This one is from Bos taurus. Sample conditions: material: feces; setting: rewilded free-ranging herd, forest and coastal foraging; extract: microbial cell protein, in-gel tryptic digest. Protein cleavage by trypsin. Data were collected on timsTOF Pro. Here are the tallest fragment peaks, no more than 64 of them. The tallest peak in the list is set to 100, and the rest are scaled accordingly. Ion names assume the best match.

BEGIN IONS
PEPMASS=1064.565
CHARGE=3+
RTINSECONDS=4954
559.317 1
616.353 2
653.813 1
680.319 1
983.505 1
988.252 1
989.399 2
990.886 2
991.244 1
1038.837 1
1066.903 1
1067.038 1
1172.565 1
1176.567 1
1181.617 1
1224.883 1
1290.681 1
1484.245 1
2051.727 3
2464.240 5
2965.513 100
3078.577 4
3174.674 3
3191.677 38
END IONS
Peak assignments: 559.317 y9(2+), 2464.240 y22, 2965.513 y26, 3078.577 y27 +L, 1181.617 b10-H2O, 3191.677 precursor
Assignment: LLPQYLDQDLYAVVTGGVEETTELLKQR
Reliability: 60%
Other contenders: something unlisted - 40%
Measured neutral mass: 3190.673 Da